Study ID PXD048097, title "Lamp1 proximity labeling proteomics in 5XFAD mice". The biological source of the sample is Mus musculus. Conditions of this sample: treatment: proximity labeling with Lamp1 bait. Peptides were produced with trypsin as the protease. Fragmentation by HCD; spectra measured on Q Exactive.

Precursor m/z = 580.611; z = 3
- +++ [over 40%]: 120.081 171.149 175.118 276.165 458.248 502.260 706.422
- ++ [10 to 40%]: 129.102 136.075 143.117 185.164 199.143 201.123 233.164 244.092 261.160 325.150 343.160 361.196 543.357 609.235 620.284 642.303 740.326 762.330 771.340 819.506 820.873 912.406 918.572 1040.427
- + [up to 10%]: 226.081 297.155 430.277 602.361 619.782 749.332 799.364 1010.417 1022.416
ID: VVEEAPSIFLDPETR with a calcium ion in place of two protons (+37.947 Da) (unlocalised)
Confidence: uncertain
Peak labels:
mz,ion
175.118,y1 +R
276.165,y2 +T
502.260,y4 +PE
642.303,y11++
771.340,y13++ +EE
820.873,y14++ +V
199.143,b2 +VV
762.330,y13-H2O++
171.149,a2
201.123,int SI
233.164,int IF-CO
261.160,int IF
120.081,immonium F